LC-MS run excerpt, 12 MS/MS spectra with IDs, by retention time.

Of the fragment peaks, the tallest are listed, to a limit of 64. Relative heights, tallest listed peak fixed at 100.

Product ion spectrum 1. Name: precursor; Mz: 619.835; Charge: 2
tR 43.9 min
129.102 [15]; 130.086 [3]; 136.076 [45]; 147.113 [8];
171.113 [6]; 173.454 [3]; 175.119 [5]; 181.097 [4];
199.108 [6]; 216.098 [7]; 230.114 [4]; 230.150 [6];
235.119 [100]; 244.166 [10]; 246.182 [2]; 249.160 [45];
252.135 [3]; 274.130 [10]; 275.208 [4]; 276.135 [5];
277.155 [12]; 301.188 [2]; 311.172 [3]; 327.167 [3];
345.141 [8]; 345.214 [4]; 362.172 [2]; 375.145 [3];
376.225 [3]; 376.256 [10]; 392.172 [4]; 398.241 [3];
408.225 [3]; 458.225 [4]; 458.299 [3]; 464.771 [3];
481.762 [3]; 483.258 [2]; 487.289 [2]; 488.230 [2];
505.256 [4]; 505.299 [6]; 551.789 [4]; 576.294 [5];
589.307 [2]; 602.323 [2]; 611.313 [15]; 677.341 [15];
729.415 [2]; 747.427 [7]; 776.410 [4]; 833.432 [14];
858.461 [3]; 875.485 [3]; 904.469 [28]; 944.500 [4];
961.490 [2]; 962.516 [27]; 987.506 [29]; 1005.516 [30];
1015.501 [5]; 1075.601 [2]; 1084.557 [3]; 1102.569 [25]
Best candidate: YLSQEIETKK (near certain)
Formula: C55H91N13O19; Calculated mass: 1237.6554 Da; Bond coverage: 8 of 9
Fragment assignments: y1-H2O 129.10, y1-NH3 130.09, imm(Y) 136.08, y1 147.11, a2 249.16, y2 275.21, b2 277.16, internal SQE 345.14, y3 376.26, internal LSQE 458.23, y8(2+) 481.76, y4-H2O 487.29, y4 505.30, y6-H2O 729.42, y6 747.43, y7-NH3 858.46, y7 875.49, y8-H2O 944.50, y8 962.52, y9 1075.60

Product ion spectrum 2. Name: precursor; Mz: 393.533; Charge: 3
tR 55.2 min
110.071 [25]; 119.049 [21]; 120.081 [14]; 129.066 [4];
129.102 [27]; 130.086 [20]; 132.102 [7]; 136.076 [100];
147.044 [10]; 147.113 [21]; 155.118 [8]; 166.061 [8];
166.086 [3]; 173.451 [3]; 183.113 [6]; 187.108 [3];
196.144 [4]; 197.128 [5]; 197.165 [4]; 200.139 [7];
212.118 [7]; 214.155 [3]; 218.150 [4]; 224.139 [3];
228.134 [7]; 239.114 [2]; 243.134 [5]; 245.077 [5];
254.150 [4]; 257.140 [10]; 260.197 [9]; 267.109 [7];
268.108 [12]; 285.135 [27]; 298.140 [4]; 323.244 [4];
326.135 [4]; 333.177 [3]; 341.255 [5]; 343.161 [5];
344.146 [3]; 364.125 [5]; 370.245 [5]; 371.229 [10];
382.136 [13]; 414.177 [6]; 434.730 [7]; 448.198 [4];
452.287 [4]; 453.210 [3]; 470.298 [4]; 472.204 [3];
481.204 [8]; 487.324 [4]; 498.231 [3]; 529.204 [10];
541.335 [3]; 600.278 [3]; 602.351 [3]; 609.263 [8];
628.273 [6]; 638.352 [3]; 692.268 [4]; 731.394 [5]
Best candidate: YFHEDVQIK (near certain)
Formula: C55H79N13O16; Calculated mass: 1177.5768 Da; Bond coverage: 6 of 8
Fragment assignments: imm(H) 110.07, imm(F) 120.08, y1-H2O 129.10, y1-NH3 130.09, imm(Y) 136.08, y1 147.11, internal VQ-CO 200.14, internal VQ 228.13, internal HE-CO 239.11, internal ED 245.08, internal FH-CO 257.14, y2 260.20, internal HE 267.11, internal FH 285.14, internal EDV-H2O 326.14, internal DVQ 343.16, internal EDV 344.15, internal HED-H2O 364.13, y3-H2O 370.25, y3-NH3 371.23, internal HED 382.14, internal FHE 414.18, y7(2+) 434.73, b3 448.20, y4-NH3 470.30, internal EDVQ 472.20, internal HEDV 481.20, y4 487.32, internal FHED 529.20, y5 602.35, b5 692.27, y6 731.39

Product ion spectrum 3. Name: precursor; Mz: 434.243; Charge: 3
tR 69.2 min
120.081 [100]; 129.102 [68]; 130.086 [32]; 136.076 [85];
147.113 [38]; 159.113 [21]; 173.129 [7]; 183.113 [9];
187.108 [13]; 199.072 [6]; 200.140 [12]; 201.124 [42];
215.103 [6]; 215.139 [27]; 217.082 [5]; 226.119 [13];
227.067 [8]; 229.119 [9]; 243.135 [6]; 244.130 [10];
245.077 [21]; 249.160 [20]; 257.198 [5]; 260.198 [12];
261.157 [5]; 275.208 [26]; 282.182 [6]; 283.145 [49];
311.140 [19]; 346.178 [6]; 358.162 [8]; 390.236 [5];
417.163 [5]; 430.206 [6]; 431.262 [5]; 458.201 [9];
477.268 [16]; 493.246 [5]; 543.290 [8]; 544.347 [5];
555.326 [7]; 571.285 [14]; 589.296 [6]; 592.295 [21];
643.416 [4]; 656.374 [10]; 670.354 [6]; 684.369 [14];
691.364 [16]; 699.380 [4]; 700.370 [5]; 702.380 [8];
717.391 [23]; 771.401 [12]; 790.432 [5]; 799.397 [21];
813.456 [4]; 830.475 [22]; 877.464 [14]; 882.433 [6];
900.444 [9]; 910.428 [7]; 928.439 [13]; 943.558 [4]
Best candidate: LEDLLGRDEIK (near certain)
Formula: C56H97N15O20; Calculated mass: 1299.7034 Da; Bond coverage: 6 of 10
Fragment assignments: y1-H2O 129.10, y1-NH3 130.09, y1 147.11, a2 215.14, b2 243.14, y2 260.20, b3 358.16, y6-H2O 699.38, y6-NH3 700.37, y6 717.39, y7-NH3 813.46, y7 830.48, y8 943.56
Likely interfering peptide: FYISVVDSDKK (3+, m/z 434.23): y2 275.21, b2 311.14, y3 390.24, y4 477.27, y5 592.30, y6 691.36, y7 790.43, y8 877.46

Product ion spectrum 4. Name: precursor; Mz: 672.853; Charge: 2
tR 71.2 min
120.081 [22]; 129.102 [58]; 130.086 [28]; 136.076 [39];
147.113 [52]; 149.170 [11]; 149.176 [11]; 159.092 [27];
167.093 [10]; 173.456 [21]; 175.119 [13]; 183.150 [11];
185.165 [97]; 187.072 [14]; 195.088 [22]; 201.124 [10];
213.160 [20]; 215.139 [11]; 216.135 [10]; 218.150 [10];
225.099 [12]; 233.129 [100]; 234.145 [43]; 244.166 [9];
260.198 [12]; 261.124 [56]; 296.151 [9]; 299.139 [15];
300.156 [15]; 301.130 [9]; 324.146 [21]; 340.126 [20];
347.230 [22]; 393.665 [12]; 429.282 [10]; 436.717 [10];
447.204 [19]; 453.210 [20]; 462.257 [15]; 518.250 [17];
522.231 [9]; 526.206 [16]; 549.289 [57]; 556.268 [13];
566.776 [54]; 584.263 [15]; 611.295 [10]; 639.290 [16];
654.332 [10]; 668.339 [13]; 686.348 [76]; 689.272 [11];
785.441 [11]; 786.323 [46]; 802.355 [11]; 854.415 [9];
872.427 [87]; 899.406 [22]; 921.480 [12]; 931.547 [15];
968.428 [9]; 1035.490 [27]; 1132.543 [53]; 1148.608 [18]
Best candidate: VLPYWHSDISK (near certain)
Formula: C64H93N15O17; Calculated mass: 1343.6874 Da; Bond coverage: 9 of 10
Fragment assignments: y1-H2O 129.10, y1-NH3 130.09, imm(Y) 136.08, y1 147.11, imm(W) 159.09, a2 185.17, internal IS 201.12, b2 213.16, y2-H2O 216.14, internal HS 225.10, internal PY-CO 233.13, y2 234.15, internal PY 261.12, internal WH-CO 296.15, internal WH 324.15, internal HSD 340.13, y3 347.23, y7(2+) 436.72, internal PYW 447.20, internal HSDI 453.21, y4 462.26, y8(2+) 518.25, internal WHSD 526.21, y5 549.29, y9(2+) 566.78, internal PYWH 584.26, y6-H2O 668.34, y6 686.35, internal PYWHSD 786.32, y7-H2O 854.42, y7 872.43, y8 1035.49, y9 1132.54

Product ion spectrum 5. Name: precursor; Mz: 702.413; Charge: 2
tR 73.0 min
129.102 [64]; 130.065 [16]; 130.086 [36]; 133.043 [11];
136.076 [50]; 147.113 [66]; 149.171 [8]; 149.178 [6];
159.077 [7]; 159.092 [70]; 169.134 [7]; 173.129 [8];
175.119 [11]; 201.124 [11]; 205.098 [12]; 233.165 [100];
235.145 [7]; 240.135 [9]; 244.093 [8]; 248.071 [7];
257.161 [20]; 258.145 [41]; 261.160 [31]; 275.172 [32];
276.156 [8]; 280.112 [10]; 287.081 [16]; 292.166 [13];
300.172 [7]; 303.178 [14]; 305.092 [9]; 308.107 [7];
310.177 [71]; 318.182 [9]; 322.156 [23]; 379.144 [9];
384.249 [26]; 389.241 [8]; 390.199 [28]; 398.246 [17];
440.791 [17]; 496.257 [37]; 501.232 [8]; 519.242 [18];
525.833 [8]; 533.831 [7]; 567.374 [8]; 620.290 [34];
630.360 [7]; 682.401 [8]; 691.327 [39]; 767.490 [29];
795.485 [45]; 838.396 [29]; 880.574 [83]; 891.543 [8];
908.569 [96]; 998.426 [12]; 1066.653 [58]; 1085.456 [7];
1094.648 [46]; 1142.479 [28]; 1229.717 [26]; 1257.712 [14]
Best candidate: RKNPVSLIWYK (near certain)
Formula: C67H106N18O15; Calculated mass: 1402.8085 Da; Bond coverage: 5 of 10
Fragment assignments: y1-H2O 129.10, y1-NH3 130.09, imm(Y) 136.08, y1 147.11, imm(W) 159.09, y2-H2O 292.17, y2 310.18, b7-H2O(2+) 389.24, b7(2+) 398.25, y3 496.26, b6 682.40, a7 767.49, b7 795.49, a8 880.57, b8-NH3 891.54, b8 908.57, a9 1066.65, b9 1094.65, y10-H2O 1229.72, b10 1257.71
Likely interfering peptide: LFGSC(+57.02)FATEDQK (2+, m/z 701.82): b2 261.16, y2 275.17, b3 318.18, y3 390.20, y4 519.24, y5 620.29, y6 691.33, y7 838.40, y8 998.43, y9 1085.46, y10 1142.48

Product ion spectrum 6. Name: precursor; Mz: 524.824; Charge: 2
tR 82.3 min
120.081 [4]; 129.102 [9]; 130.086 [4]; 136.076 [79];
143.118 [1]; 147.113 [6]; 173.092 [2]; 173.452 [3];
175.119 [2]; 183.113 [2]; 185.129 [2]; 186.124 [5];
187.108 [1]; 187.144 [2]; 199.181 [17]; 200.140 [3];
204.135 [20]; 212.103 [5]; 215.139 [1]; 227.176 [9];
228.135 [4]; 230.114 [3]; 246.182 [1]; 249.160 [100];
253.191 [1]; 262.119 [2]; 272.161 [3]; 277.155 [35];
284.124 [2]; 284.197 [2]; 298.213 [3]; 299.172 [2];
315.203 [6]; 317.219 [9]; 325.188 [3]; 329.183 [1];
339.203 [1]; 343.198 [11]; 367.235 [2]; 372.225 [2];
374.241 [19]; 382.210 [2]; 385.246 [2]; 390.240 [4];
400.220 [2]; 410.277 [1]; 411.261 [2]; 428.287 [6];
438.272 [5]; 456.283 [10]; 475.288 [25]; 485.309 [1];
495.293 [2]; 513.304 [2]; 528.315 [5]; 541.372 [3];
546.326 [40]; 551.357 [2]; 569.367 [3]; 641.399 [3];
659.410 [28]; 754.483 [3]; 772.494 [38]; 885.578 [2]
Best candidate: YIIIATGLGK (near certain)
Formula: C50H85N11O13; Calculated mass: 1047.6328 Da; Bond coverage: 9 of 9
Fragment assignments: y1-H2O 129.10, y1-NH3 130.09, imm(Y) 136.08, y1 147.11, internal AT 173.09, internal IA 185.13, y2-H2O 186.12, y2-NH3 187.11, internal II-CO 199.18, y2 204.14, internal ATG-H2O 212.10, internal II 227.18, internal GLG 228.14, internal ATG 230.11, a2 249.16, internal TGL 272.16, b2 277.16, internal IIA 298.21, y3 317.22, internal TGLG 329.18, internal IATG 343.20, b3-H2O 372.23, y4 374.24, b3 390.24, y5 475.29, b4-H2O 485.31, y6-H2O 528.32, y6 546.33, y7-H2O 641.40, y7 659.41, y8-H2O 754.48, y8 772.49, y9 885.58

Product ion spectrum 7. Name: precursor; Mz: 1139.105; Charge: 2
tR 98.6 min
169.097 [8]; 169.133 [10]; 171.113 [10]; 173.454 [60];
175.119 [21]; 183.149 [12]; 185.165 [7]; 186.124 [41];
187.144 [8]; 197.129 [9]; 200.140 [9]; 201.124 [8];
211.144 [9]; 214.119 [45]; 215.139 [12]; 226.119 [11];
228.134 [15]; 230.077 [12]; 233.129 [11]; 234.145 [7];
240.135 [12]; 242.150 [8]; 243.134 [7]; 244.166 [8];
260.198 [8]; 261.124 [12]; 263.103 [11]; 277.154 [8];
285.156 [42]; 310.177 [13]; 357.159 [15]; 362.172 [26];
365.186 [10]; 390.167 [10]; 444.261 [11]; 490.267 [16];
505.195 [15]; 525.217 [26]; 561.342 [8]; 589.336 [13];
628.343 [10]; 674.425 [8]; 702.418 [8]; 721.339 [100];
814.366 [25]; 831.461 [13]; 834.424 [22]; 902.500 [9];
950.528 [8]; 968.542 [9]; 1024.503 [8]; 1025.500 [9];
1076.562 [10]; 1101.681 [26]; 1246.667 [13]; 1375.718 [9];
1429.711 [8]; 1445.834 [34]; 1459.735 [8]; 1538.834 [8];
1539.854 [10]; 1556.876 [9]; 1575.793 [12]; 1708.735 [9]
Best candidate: KVFDVIEAEGLNKLPVC(+57.02)MSK (near certain)
Formula: C101H169N25O30S2; Calculated mass: 2276.1909 Da; Bond coverage: 12 of 19
Fragment assignments: b2-NH3 211.14, y2 234.15, internal GLN 285.16, internal PVC(+57.02) 357.16, internal VFD 362.17, y3 365.19, b4 490.27, y4 525.22, a5 561.34, b5 589.34, a6 674.43, b6 702.42, y6 721.34, b7 831.46, y7 834.42, b8 902.50, y9 1076.56, y11 1246.67, y12 1375.72, y13-NH3 1429.71, b14-NH3 1539.85, b14 1556.88, y14 1575.79

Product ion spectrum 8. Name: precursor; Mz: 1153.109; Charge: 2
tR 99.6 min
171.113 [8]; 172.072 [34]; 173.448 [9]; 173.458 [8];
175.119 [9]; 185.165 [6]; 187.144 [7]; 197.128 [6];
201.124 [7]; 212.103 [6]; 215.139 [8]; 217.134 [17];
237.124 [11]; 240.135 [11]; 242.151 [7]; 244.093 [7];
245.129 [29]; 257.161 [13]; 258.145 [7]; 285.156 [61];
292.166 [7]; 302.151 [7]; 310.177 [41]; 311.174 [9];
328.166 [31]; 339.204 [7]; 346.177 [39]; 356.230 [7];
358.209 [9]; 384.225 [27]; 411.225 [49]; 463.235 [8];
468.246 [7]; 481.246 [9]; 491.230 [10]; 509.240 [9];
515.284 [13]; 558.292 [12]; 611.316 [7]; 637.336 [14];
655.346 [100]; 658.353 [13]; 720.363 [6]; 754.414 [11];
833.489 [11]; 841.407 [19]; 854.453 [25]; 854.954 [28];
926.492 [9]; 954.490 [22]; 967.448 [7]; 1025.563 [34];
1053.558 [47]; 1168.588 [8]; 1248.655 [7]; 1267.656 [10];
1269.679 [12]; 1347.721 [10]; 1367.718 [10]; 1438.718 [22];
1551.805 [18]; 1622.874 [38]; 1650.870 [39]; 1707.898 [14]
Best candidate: GNIVVDPELRDTEIVPFTYK (near certain)
Formula: C105H165N25O33; Calculated mass: 2304.2002 Da; Bond coverage: 10 of 19
Fragment assignments: b2 172.07, internal VP 197.13, internal PF-CO 217.13, internal PF 245.13, a3 257.16, b3 285.16, y2-H2O 292.17, y2 310.18, internal PFT-H2O 328.17, internal PFT 346.18, a4 356.23, b4 384.23, y3 411.23, internal PFTY 509.24, y4 558.29, internal PELRD 611.32, y5-H2O 637.34, y5 655.35, y6 754.41, y14(2+) 854.45, y14(2+) iso1 854.95, b13 1438.72, b14 1551.81, a15 1622.87, b15 1650.87, y14 1707.90

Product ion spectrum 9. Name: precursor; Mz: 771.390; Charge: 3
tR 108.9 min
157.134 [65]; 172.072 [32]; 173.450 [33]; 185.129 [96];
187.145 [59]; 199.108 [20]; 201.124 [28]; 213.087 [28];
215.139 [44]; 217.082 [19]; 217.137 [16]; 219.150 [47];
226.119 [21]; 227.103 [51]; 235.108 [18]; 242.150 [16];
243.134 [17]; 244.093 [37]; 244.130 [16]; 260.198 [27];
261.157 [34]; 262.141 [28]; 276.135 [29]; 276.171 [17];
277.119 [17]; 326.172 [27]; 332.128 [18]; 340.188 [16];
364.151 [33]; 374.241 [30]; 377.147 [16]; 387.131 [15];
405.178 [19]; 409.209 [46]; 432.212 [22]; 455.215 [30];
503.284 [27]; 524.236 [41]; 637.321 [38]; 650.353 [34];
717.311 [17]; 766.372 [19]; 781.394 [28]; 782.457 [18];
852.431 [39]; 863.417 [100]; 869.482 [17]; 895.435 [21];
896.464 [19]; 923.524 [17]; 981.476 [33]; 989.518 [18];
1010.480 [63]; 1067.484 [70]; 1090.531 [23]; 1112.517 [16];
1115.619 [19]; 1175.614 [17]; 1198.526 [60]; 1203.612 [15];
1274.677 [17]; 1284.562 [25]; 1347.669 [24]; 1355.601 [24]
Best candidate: GNYSVGLRDQLVFPEIDFDK (near certain)
Formula: C105H158N26O33; Calculated mass: 2311.1485 Da; Bond coverage: 11 of 19
Fragment assignments: b2 172.07, y2-H2O 244.13, y2 262.14, internal PEI 340.19, y3 409.21, y7(2+) 432.21, internal PEID 455.22, y4 524.24, y5 637.32, internal PEIDFD 717.31, y7 863.42, y15(2+) 896.46, y17(2+) 989.52, y8 1010.48, b10 1090.53, a11 1175.61, b11 1203.61

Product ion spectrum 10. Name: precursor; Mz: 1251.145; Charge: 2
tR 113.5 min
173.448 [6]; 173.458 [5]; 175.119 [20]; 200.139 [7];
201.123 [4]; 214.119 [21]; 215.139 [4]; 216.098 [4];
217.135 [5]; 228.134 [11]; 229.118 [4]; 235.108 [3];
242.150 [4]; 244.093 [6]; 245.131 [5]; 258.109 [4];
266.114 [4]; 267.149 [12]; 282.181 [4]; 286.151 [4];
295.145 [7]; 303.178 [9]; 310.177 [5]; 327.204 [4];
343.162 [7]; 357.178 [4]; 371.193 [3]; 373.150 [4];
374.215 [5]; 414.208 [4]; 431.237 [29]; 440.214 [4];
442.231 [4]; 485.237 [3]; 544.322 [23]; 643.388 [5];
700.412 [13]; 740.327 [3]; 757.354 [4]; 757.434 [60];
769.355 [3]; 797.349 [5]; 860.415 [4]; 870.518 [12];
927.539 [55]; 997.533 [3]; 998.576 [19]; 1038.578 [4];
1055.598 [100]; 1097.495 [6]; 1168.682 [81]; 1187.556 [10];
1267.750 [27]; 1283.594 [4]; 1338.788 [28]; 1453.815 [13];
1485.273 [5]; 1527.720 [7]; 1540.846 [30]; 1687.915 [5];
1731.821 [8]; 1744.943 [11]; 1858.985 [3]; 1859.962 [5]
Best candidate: VNLDSNNGFSDAVLGAGIGGVLGAQR (near certain)
Formula: C106H173N33O37; Calculated mass: 2500.2670 Da; Bond coverage: 23 of 25
Fragment assignments: y1 175.12, internal NL-CO 200.14, internal LD-CO 201.12, b2 214.12, internal NL 228.13, internal LD 229.12, internal FS 235.11, internal LGA 242.15, y2-NH3 286.15, y2 303.18, b3-NH3 310.18, b3 327.20, internal NLD 343.16, internal SNNG 373.15, y3 374.22, y4-NH3 414.21, y4 431.24, b4 442.23, y5 544.32, y6 643.39, y7 700.41, b7-NH3 740.33, b7 757.35, y8 757.43, b8-NH3 797.35, y9 870.52, y10 927.54, y11 998.58, y12-NH3 1038.58, y12 1055.60, y13 1168.68, y14 1267.75, y15 1338.79, y16 1453.82, y17 1540.85, y18 1687.92, y19 1744.94, y20 1858.99

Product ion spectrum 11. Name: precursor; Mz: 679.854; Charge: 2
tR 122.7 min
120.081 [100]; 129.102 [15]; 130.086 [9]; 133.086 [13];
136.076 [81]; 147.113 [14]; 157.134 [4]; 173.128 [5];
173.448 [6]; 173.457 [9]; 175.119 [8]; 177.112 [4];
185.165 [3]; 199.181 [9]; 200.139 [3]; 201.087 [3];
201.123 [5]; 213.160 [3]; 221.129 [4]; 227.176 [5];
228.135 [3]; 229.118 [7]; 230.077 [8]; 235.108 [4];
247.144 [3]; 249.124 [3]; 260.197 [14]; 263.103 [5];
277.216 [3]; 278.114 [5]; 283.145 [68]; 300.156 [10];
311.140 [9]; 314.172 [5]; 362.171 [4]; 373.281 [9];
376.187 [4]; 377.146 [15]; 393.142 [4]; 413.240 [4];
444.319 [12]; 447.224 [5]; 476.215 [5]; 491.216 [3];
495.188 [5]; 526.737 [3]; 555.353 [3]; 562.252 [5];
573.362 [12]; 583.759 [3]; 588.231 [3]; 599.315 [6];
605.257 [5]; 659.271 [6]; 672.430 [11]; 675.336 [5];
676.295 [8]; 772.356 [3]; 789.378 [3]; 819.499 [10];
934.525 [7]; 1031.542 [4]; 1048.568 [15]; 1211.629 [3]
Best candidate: FYNDFVEALLK (near certain)
Formula: C66H95N13O18; Calculated mass: 1357.6918 Da; Bond coverage: 10 of 10
Fragment assignments: imm(F) 120.08, y1-H2O 129.10, y1-NH3 130.09, imm(Y) 136.08, y1 147.11, internal LL-CO 199.18, internal EA 201.09, internal VE-CO 201.12, internal LL 227.18, internal VE 229.12, internal ND 230.08, internal DF-CO 235.11, internal FV 247.14, y2 260.20, internal DF 263.10, internal YN 278.11, a2 283.15, internal VEA 300.16, b2 311.14, internal EAL 314.17, internal DFV 362.17, y3 373.28, internal FVE 376.19, internal NDF 377.15, internal YND 393.14, internal VEAL 413.24, y4 444.32, internal FVEA 447.22, internal NDFV 476.22, internal DFVE 491.22, y5-H2O 555.35, y5 573.36, y6 672.43, y7 819.50, y8 934.53, y9-NH3 1031.54, y9 1048.57, y10 1211.63

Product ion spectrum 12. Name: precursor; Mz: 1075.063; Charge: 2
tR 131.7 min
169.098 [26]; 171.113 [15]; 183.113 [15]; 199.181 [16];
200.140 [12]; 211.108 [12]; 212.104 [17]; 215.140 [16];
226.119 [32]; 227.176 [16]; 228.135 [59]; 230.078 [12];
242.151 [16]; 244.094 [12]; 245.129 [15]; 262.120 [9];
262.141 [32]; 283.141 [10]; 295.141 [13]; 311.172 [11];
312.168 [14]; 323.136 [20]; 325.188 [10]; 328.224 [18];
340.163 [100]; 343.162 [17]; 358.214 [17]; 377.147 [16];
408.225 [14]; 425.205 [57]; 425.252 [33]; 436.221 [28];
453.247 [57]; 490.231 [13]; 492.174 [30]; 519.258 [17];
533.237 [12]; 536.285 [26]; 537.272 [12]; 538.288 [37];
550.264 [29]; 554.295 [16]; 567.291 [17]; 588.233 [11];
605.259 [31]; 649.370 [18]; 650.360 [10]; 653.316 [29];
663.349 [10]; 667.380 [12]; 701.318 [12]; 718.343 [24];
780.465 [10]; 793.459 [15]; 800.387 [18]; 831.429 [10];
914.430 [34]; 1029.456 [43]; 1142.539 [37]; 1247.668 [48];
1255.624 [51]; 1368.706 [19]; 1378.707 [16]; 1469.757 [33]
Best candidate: INPAGNITILIDNFDIYDK (near certain)
Formula: C98H153N23O31; Calculated mass: 2148.1103 Da; Bond coverage: 15 of 18
Fragment assignments: internal PA 169.10, internal IL-CO 199.18, a2 200.14, b2-NH3 211.11, internal NP 212.10, internal IT 215.14, internal PAG 226.12, internal IL 227.18, b2 228.14, internal DN 230.08, internal NF 262.12, y2 262.14, internal NPA 283.14, b3 325.19, internal ITI 328.22, internal NPAG 340.16, internal IDN 343.16, internal DNF 377.15, y3 425.21, a5 425.25, b5-NH3 436.22, b5 453.25, internal IDNF 490.23, internal DNFD 492.17, y4 538.29, b6-NH3 550.26, internal PAGNIT 554.30, b6 567.29, y5 653.32, b7-NH3 663.35, y6 800.39, y7 914.43, y8 1029.46, y9 1142.54, y10 1255.62, y11 1368.71, y12 1469.76

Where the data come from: The specimen is from Fusobacterium nucleatum subsp. nucleatum ATCC 23726. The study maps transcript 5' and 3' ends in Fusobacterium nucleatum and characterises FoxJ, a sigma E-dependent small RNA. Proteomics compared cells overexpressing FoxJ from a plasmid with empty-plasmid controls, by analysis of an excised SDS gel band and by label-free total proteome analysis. Gel band excision with in-gel trypsin digestion, or reduction/alkylation, acetone precipitation, Lys-C/trypsin digestion of total protein; nanoLC-MS/MS on Orbitrap Fusion ETD with EASY-nLC 1000; MaxQuant label-free quantification. Protease: trypsin. The spectra come from Orbitrap Fusion, and fragmentation was by HCD.